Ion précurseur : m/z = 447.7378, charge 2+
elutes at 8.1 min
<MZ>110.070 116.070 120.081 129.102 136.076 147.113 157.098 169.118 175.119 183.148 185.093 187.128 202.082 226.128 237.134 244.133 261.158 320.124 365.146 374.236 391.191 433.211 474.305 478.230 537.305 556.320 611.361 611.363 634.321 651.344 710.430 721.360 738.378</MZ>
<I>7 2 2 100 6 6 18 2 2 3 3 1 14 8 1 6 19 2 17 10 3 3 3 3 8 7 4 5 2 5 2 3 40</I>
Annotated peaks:
y1	147.11
y2	261.16
y3	374.24
y4	537.31
y5	651.34
y6	738.38
b2	157.10
b3	244.13
b6	634.32
y6-NH3	721.36
a2	129.10
int(SN)	202.08
int(SNY)	365.15
int(SNYL)	478.23
Imm-Y	136.08
Top hit: GVSNYLNK, confident, 99%
Modifications: none
Molecular formula: C39H63N11O13
Calculated monoisotopic mass: 893.4607 Da
Matched intensity: 81%
Bond coverage: 6 of 7
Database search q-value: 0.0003
Precursor neutral mass: 893.461 Da
Order taken from the database: G1-V2

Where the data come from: Digested with trypsin.